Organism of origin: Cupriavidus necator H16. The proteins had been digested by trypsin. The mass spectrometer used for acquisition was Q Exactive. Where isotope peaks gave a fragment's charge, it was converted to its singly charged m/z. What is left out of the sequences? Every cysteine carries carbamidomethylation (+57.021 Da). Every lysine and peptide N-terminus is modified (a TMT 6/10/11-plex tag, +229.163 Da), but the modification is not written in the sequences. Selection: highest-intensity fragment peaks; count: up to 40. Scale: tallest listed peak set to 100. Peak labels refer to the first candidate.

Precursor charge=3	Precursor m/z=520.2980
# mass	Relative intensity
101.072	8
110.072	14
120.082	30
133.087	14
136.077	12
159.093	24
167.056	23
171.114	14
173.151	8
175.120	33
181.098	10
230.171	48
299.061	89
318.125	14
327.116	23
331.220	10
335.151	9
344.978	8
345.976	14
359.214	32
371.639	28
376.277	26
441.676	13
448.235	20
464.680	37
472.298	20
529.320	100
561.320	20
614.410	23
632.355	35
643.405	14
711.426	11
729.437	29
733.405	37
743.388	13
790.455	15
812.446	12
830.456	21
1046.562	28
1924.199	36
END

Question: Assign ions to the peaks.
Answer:
529.32 → b3+
230.17 → whole tag
733.41 → y6+
632.36 → y5+
175.12 → y1+
359.21 → b1+
729.44 → b5+
830.46 → y7+
561.32 → y4+
448.24 → y3+
472.30 → b2+
318.13 → y2-NH3+
171.11 → internal IG
812.45 → y7-H2O+
711.43 → b5-H2O+
331.22 → a1+
335.15 → y2+

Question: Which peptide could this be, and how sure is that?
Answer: EIGISPTALLCR, 0.99

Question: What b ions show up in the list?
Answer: b1, b2, b3 and b5.